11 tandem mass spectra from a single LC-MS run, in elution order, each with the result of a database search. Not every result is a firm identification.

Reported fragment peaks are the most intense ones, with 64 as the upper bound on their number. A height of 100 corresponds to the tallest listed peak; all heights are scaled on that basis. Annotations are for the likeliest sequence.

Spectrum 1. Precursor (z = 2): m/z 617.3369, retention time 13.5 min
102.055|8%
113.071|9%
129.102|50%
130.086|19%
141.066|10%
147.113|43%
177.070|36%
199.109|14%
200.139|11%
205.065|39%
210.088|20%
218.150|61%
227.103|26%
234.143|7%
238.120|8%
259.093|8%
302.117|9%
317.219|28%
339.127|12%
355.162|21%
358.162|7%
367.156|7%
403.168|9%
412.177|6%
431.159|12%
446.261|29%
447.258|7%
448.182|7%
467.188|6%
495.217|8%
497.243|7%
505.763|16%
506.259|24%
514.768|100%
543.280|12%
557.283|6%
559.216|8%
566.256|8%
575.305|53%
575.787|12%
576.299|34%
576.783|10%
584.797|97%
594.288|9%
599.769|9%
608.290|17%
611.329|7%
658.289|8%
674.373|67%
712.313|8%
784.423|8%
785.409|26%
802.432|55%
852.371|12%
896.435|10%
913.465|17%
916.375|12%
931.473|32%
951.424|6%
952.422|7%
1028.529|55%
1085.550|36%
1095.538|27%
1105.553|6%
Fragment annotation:
  102.055 Imm-E
  129.102 y1-H2O
  130.086 y1-NH3
  147.113 y1
  200.139 b2
  234.143 y2
  355.162 b4-NH3
  1105.553 y11
Potential peptides:
1) KADGLSSEVISK (about even, 40%)
2) KALRNM[Oxidation]DLEK (less likely, 5%)
3) anything else (about even, 55%)
Different peptides fit this precursor.

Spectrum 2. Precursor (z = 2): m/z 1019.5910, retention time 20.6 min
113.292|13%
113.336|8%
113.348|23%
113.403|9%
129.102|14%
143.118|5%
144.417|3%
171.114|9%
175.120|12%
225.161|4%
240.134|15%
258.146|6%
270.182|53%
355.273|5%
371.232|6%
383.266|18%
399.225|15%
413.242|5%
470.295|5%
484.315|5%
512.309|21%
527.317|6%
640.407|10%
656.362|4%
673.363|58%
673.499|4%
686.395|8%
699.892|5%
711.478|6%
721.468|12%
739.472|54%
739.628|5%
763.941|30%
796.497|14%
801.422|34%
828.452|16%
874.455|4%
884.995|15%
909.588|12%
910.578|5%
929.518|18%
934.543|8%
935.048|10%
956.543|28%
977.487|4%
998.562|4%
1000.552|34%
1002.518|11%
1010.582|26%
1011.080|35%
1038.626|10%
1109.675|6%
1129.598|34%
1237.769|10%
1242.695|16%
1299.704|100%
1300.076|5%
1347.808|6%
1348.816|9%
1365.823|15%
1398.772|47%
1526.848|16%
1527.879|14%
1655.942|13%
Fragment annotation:
  143.118 a2
  171.114 b2
  175.120 y1
  240.134 internal-EK-H2O
  258.146 internal-EK
  270.182 b3
  355.273 a4
  371.232 internal-IEK
  383.266 b4
  399.225 internal-VGLE
  470.295 internal-VIEK
  484.315 a5
  512.309 b5
  640.407 b6
  673.363 y6
  699.892 y13(2+)
  711.478 a7
  721.468 b7-H2O
  739.472 b7
  763.941 y14(2+)
  796.497 b8
  801.422 y7
  828.452 y15(2+)
  884.995 y16(2+)
  909.588 b9
  929.518 y8
  934.543 y17(2+)
  935.048 y17(2+) M+1
  1000.552 y9
  1010.582 prec-H2O(2+)
  1011.080 prec-NH3(2+)
  1038.626 b10
  1109.675 b11
  1129.598 y10
  1237.769 b12
  1242.695 y11
  1299.704 y12
  1347.808 b13-H2O
  1348.816 b13-H2O M+1
  1365.823 b13
  1398.772 y13
  1526.848 y14
Potential peptides:
1) GIVIEKVGLEAKQP[Oxidation]NSAIR (more likely than not, 70%)
2) anything else (less likely, 30%)

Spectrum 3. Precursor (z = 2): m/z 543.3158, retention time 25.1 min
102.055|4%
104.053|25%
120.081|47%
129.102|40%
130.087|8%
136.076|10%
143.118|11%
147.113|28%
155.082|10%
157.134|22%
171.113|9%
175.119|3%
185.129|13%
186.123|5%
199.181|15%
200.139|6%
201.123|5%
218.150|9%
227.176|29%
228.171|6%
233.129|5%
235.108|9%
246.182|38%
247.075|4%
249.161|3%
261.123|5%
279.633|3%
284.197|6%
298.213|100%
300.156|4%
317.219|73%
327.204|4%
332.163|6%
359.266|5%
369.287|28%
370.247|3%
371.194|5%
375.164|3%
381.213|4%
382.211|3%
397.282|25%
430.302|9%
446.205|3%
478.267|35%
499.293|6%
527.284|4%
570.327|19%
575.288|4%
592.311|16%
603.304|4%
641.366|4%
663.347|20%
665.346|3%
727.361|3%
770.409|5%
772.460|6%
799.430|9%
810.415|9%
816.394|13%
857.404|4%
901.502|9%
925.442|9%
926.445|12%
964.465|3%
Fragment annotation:
  102.055 Imm-E
  157.134 a2
  185.129 b2
  359.266 y3
  727.361 b7
  772.460 y7
  901.502 y8
Potential peptides:
1) ALEAENVKVL (less likely, 30%)
2) anything else (more likely than not, 70%)

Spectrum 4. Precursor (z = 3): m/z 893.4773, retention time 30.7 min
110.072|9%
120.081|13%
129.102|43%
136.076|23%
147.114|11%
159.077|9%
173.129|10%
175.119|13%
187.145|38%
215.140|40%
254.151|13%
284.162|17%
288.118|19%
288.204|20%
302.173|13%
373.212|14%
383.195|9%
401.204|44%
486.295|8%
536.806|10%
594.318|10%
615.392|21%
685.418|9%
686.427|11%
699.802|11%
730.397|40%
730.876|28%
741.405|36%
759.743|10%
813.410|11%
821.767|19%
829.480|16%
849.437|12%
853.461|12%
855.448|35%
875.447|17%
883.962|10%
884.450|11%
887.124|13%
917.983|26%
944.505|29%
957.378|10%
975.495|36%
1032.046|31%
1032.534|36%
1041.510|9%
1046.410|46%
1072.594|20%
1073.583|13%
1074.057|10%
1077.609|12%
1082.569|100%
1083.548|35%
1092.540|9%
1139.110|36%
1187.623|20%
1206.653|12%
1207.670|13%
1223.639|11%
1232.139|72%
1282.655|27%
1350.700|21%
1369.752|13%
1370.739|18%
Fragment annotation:
  136.076 Imm-Y
  159.077 internal-TG
  175.119 y1
  187.145 a2
  215.140 b2
  254.151 b3-H2O
  288.118 internal-TGE
  288.204 y2
  373.212 a4
  383.195 b4-H2O
  401.204 b4
  536.806 y9(2+)
  594.318 y10(2+)
  829.480 y7
  853.461 y14(2+)
  855.448 y22(3+)
  917.983 y15(2+)
  944.505 y8
  975.495 y16(2+)
  1032.046 y17(2+)
  1072.594 y9
  1074.057 y18-NH3(2+)
  1082.569 y18(2+)
  1139.110 y19(2+)
  1187.623 y10
  1232.139 y21(2+)
  1282.655 y22(2+)
  1350.700 y11
Potential peptides:
1) ITGEITLDEKNIYDKDVDVVELR via the M+1 peak (almost certain, 99%)
Elemental formula: C117H193N29O42; Calculated monoisotopic mass: 2676.3858 Da; Source protein: Phosphate import ATP-binding protein PstB (pstB, Q6LY93)

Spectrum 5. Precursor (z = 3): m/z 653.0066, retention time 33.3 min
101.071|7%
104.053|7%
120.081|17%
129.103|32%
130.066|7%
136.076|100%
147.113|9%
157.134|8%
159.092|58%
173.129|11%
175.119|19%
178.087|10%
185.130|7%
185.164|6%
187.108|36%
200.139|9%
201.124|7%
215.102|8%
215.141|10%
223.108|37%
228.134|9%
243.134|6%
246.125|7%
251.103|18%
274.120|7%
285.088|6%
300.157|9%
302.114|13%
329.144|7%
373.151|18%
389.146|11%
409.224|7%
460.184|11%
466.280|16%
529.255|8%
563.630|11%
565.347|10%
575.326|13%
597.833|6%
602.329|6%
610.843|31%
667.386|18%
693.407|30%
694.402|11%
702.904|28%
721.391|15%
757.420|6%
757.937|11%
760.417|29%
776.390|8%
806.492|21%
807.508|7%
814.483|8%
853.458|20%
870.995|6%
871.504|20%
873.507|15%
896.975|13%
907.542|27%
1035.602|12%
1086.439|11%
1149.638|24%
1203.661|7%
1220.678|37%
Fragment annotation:
  101.071 Imm-Q
  136.076 Imm-Y
  157.134 internal-AI-CO
  159.092 Imm-W
  175.119 y1
  185.130 internal-AI
  200.139 internal-QV-CO
  215.141 internal-TI
  223.108 a2
  228.134 internal-QV
  246.125 internal-SW-CO
  251.103 b2
  274.120 internal-SW
  300.157 internal-DAI
  302.114 internal-WD
  373.151 internal-WDA
  389.146 internal-SWD
  460.184 internal-SWDA
  466.280 y3
  565.347 y4
  575.326 y9(2+)
  602.329 y10-NH3(2+)
  610.843 y10(2+)
  667.386 y11(2+)
  693.407 y5
  702.904 y12(2+)
  760.417 y13(2+)
  806.492 y6
  853.458 y14(2+)
  896.975 y15(2+)
  907.542 y7
  1035.602 y8
  1149.638 y9
  1203.661 y10-NH3
  1220.678 y10
Potential peptides:
1) YSWDAIANQTIQVYKR via the M+1 peak (almost certain, 99%)
Elemental formula: C89H134N24O26; Calculated monoisotopic mass: 1954.9901 Da; Source protein: Glycosyl transferase, group 1 (MMP1293, Q6LXQ6)

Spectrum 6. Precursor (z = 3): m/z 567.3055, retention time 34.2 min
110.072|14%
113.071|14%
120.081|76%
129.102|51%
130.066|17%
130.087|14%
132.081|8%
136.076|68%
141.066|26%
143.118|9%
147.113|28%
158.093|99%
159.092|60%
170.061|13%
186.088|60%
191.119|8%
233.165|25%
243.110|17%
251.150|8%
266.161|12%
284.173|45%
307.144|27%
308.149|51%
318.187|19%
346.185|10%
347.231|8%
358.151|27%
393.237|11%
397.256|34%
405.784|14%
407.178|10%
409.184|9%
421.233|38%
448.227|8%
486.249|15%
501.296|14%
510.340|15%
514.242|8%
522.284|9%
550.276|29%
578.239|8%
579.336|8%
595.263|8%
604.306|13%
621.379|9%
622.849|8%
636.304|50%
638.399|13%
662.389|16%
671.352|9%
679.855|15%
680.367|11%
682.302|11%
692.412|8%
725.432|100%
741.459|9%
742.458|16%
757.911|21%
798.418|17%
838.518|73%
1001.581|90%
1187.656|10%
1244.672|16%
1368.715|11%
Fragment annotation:
  110.072 Imm-H
  129.102 y1-H2O
  130.087 y1-NH3
  136.076 Imm-Y
  147.113 y1
  158.093 a2
  159.092 Imm-W
  186.088 b2
  243.110 b3
  251.150 internal-LH
  266.161 y2-H2O
  284.173 y2
  358.151 internal-NGW
  397.256 y3
  501.296 y8(2+)
  510.340 y4
  621.379 y5-NH3
  622.849 y10(2+)
  638.399 y5
  671.352 y11-NH3(2+)
  682.302 b7-NH3
  725.432 y6
  757.911 y13(2+)
  838.518 y7
  1001.581 y8
  1187.656 y9
  1244.672 y10
Potential peptides:
1) NAGVNGWYLSQILHK (about even, 50%)
2) NAGVNGWYLSQLLHK (about even, 50%)
I/L variants: identical fragment masses.

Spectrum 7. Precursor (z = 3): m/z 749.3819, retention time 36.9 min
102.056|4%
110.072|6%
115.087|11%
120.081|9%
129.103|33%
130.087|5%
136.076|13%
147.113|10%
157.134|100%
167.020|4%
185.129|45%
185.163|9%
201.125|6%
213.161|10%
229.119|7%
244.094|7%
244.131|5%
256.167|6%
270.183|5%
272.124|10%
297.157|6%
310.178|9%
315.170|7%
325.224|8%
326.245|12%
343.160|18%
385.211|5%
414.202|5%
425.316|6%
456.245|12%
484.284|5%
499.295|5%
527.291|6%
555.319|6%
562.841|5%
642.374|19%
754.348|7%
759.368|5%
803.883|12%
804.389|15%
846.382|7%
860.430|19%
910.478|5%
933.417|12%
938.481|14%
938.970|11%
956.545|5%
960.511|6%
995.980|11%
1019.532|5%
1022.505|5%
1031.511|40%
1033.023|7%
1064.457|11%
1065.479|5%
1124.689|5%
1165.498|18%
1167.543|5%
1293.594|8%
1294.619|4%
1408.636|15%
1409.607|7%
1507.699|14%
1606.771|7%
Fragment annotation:
  120.081 Imm-F
  129.103 y1-H2O
  130.087 y1-NH3
  136.076 Imm-Y
  147.113 y1
  157.134 a2
  185.129 b2
  213.161 internal-VI
  244.094 internal-ADG
  244.131 internal-DK
  256.167 b3
  270.183 internal-GVI
  272.124 internal-DGV
  310.178 y2
  343.160 y5-NH3(2+)
  385.211 internal-DGVI
  527.291 b6
  754.348 y13(2+)
  803.883 y14(2+)
  804.389 y14(2+) M+1
  846.382 y7
  860.430 y15(2+)
  933.417 y8
  938.481 y17(2+)
  995.980 y18(2+)
  1022.505 y19-H2O(2+)
  1031.511 y19(2+)
  1064.457 y9
  1165.498 y10
  1293.594 y11
  1408.636 y12
  1507.699 y13
  1606.771 y14
Potential peptides:
1) AIADGVIVVDKTMSSGFNMYK (almost certain, 99%)
Elemental formula: C99H160N24O31S2; Calculated monoisotopic mass: 2245.1123 Da; Source protein: Methyl-coenzyme M reductase subunit beta (mcrB, Q6LWZ9)

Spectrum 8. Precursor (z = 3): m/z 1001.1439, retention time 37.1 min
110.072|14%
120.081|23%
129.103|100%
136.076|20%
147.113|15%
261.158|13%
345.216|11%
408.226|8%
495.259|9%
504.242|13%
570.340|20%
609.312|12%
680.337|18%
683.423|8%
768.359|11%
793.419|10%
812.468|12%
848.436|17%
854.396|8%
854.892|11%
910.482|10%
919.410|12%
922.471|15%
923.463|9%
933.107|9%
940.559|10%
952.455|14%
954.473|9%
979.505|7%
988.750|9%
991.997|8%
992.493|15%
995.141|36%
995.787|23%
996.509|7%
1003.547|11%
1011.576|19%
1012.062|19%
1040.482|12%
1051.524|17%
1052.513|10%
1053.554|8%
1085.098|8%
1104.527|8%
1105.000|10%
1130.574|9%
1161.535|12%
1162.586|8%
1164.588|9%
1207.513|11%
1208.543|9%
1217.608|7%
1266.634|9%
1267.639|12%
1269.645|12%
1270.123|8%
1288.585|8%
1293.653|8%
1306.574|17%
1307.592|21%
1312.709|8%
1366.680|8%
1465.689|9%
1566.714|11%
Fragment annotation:
  110.072 Imm-H
  120.081 Imm-F
  129.103 y1-H2O
  136.076 Imm-Y
  147.113 y1
  261.158 y2
  408.226 y3
  495.259 y4
  680.337 y6
  768.359 b14(2+)
  793.419 y7
  854.396 b16(2+)
  854.892 b16(2+) M+1
  922.471 y8
  954.473 y17(2+)
  995.141 prec-NH3(3+)
  1051.524 y9
  1052.513 y19-H2O(2+)
  1164.588 y10
  1207.513 b11
  1288.585 b24-NH3(2+)
  1293.653 y11
  1306.574 b12
  1465.689 y13
  1566.714 y14
Potential peptides:
1) FGSGDYDHTINVKTGDELEELANSFNK via the M+1 peak (almost certain, 99%)
Elemental formula: C130H194N34O48; Calculated monoisotopic mass: 2999.3785 Da; Source protein: Methyl-accepting chemotaxis protein (MMP0413, Q6M058)

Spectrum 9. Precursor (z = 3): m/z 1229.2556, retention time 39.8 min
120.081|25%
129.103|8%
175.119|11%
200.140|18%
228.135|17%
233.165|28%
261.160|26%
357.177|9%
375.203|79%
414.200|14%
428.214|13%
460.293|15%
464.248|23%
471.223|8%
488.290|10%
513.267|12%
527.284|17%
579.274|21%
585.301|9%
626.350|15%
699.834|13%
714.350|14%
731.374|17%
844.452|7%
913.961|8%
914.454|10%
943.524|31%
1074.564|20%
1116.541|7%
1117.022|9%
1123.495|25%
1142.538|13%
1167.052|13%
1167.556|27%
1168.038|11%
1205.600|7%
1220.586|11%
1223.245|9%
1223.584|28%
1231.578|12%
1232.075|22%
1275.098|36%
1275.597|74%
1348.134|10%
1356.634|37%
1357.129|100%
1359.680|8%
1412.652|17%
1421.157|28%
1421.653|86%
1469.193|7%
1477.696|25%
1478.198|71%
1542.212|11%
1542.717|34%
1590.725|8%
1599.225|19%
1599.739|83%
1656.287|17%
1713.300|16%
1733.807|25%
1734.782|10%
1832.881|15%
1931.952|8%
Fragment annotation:
  120.081 Imm-F
  175.119 y1
  233.165 a2
  261.160 b2
  357.177 internal-INE
  375.203 b3
  460.293 a4
  464.248 y4
  471.223 internal-NINE
  488.290 b4
  579.274 y5
  585.301 b5-NH3
  699.834 y12(2+)
  714.350 b6-NH3
  731.374 b6
  844.452 b7
  913.961 y16(2+)
  1116.541 y19(2+)
  1167.052 y20(2+)
  1167.556 y20(2+) M+1
  1205.600 b10-H2O
  1223.245 prec-NH3(3+)
  1223.584 b10
  1231.578 y21(2+)
  1232.075 y21(2+) M+1
  1275.098 y22(2+)
  1275.597 y22(2+) M+1
  1348.134 y23-NH3(2+)
  1356.634 y23(2+)
  1357.129 y23(2+) M+1
  1412.652 y24-NH3(2+)
  1421.157 y24(2+)
  1421.653 y24(2+) M+1
  1469.193 y25-NH3(2+)
  1477.696 y25(2+)
  1478.198 y25(2+) M+1
  1542.212 y26(2+)
  1542.717 y26(2+) M+1
  1590.725 y27-NH3(2+)
  1599.225 y27(2+)
  1599.739 y27(2+) M+1
Potential peptides:
1) FLNINELEYSETNYQSLIDRGFSEKDDTTSR via the M+1 peak (highly likely, 90%)
2) FLNINELEYSETNYQALIDRGYSEKDDTTSR via the M+1 peak (less likely, 5%)
Different peptides fit this precursor.
Elemental formula: C159H242N42O59; Calculated monoisotopic mass: 3683.7227 Da; Source protein: Radical SAM core domain-containing protein (MMP1192, Q6LY01)

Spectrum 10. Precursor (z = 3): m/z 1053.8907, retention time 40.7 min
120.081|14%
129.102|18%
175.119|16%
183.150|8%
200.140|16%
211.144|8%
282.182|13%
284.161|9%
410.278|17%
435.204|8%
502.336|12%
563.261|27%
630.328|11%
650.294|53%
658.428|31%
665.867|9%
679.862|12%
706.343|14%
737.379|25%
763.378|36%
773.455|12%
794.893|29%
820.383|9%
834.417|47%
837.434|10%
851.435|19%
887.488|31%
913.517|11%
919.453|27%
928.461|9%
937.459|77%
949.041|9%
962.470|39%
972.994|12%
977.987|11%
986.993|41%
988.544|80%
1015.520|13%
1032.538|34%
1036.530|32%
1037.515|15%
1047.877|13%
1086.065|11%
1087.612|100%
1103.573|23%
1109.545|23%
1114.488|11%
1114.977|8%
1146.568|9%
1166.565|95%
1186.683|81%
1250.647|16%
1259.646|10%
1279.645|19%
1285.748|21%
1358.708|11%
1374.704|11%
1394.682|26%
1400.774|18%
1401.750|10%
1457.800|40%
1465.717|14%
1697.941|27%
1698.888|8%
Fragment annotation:
  175.119 y1
  284.161 b3-H2O
  502.336 y4
  630.328 b12(2+)
  658.428 y6
  679.862 b13(2+)
  737.379 b14(2+)
  773.455 y7
  794.893 b15(2+)
  851.435 b16(2+)
  887.488 y8
  928.461 b18-H2O(2+)
  937.459 b18(2+)
  977.987 b19-H2O(2+)
  986.993 b19(2+)
  988.544 y9
  1015.520 b10
  1036.530 b20(2+)
  1047.877 prec-NH3(3+)
  1086.065 b21(2+)
  1087.612 y10
  1146.568 b11
  1186.683 y11
  1250.647 y23-H2O(2+)
  1259.646 b12
  1285.748 y12
  1358.708 b13
  1400.774 y13
  1457.800 y14
Potential peptides:
1) STLGPKGMDKMLVDDLGDVVVTNDGVTILR via the M+1 peak (almost certain, 99%)
Elemental formula: C135H232N36O46S2; Calculated monoisotopic mass: 3157.6363 Da

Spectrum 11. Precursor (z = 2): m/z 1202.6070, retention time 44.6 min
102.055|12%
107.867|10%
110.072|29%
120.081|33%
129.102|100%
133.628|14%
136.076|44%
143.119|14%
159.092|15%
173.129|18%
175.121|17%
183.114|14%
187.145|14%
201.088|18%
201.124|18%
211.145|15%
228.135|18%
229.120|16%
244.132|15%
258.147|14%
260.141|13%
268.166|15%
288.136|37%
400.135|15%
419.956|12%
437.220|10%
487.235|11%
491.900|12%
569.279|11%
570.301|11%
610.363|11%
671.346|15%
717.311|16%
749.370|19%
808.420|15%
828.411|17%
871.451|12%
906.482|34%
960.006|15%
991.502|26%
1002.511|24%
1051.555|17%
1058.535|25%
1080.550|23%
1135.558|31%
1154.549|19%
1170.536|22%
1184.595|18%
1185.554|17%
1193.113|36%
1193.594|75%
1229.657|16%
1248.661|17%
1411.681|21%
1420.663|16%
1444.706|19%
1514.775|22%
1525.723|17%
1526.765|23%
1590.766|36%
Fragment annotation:
  120.081 Imm-F
  136.076 Imm-Y
  159.092 Imm-W
  175.121 y1
  260.141 a2
  288.136 b2
  569.279 b9-NH3(2+)
  749.370 b6
  906.482 y7
  991.502 b8
  1135.558 y9
  1154.549 b9
  1411.681 y11
  1525.723 y12
Potential peptides:
1) TWISNFKNYLNDVNQNLYR via the M+2 peak (highly likely, 90%)
Elemental formula: C109H160N30O32; Calculated monoisotopic mass: 2401.1815 Da; Source protein: Conserved hypothetical archaeal protein (MMP1052, Q6LYD9)

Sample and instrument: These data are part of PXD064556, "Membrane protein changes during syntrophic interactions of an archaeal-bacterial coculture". Organisms in this study: Nitratidesulfovibrio vulgaris str. Hildenborough and Methanococcus maripaludis S2. Conditions of this sample: treatment: monoculture; material: whole cells; medium: CCMA medium, anaerobic, 37 °C; time: stationary phase. Protein digestion was performed with trypsin. Note that the data were acquired on Orbitrap Exploris 480 with HCD fragmentation.